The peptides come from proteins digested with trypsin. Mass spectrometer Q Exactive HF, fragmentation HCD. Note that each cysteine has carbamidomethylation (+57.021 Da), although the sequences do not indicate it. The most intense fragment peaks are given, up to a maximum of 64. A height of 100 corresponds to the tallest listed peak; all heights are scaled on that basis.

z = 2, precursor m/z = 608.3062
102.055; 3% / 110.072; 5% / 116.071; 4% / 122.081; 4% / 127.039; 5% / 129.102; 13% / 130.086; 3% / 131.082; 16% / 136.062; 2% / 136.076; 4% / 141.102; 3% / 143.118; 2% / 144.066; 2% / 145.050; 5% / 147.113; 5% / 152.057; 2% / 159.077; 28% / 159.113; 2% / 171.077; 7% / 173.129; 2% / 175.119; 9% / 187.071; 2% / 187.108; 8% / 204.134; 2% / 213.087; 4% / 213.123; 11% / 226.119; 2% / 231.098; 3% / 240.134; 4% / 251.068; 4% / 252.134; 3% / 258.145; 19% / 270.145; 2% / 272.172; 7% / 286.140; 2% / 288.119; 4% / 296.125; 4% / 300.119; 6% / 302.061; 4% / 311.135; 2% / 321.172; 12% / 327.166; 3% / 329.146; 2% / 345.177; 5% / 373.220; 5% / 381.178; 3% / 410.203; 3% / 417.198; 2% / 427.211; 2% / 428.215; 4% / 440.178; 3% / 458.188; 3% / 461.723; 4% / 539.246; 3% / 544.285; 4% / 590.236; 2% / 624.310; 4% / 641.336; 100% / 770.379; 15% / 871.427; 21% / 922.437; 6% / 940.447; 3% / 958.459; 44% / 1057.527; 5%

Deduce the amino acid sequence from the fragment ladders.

At charge 2+, a precursor m/z of 608.3062 gives a neutral mass of 1214.598 Da.

y ions, from the C-terminus, starting at water plus a proton (19.018):
y1 175.119: +156.101 = R
y2 272.172: +97.053 = P
y3 373.220: +101.048 = T
y5 544.285: +171.065 = a gap that fits G + N (order open)
y6 641.336: +97.051 = P
y7 770.379: +129.043 = E
y8 871.427: +101.048 = T
y9 958.459: +87.032 = S
y10 1057.527: +99.068 = V
MH+ - last y ion: 158.08 = a gap that fits A + S, or G + T (order open)

b ladder, starting at 1.007 for a proton, read from the N-terminus:
b2 159.077: +158.070 = a gap that fits A + S, or G + T (order open)
b3 258.145: +99.068 = V
b4 345.177: +87.032 = S

Result: <158.070>VSTEP<171.065>TPR, incomplete where a mass is shown.

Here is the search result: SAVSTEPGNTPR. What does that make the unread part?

SA accounts for the 158.070 gap (calc. 158.069).
GN accounts for the 171.065 gap (calc. 171.064).
Total: 1214.589 Da calculated, 1214.598 Da from the precursor.

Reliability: 99%
Annotation: 102.055 is imm(E), 131.082 is a(2), 159.077 is b(2), 159.113 is internal-VS-CO, 175.119 is y(1), 187.108 is internal-VS, 213.087 is internal-TE-H2O, 231.098 is internal-TE, 240.134 is b(3)-H2O, 258.145 is b(3), 272.172 is y(2), 321.172 is y(6)++, 327.166 is b(4)-H2O, 345.177 is b(4), 373.220 is y(3), 417.198 is internal-VSTE, 427.211 is y(8)-H2O++, 428.215 is b(5)-H2O, 544.285 is y(5), 624.310 is y(6)-NH3, 641.336 is y(6), 770.379 is y(7), 871.427 is y(8), 940.447 is y(9)-H2O, 958.459 is y(9), 1057.527 is y(10)